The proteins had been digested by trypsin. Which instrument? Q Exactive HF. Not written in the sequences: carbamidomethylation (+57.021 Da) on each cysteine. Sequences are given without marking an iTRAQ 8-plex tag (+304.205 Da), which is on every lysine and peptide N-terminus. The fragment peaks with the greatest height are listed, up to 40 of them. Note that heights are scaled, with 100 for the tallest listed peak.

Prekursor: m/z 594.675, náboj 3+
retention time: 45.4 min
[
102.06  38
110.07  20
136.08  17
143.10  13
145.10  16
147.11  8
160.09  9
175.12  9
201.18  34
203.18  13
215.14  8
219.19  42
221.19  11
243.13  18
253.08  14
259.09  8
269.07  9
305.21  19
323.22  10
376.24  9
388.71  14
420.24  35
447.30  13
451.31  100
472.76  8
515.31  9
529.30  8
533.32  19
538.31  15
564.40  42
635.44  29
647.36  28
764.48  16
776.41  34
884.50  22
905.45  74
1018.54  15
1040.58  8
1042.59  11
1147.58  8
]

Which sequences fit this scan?
DLNEELEALK 99%

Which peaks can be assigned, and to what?
y1 +K at 451.31; y2 +L at 564.40; y3 +A at 635.44; y4 +E at 764.48; b1 +D at 420.24; b2 +L at 533.32; b3 +N at 647.36; b4 +E at 776.41; b5 +E at 905.45; b6 +L at 1018.54; b7 +E at 1147.58; b2-H2O at 515.31; int. EL-CO at 215.14; int. EL at 243.13; int. EE at 259.09; Imm-E at 102.06; cleaved tag at 305.21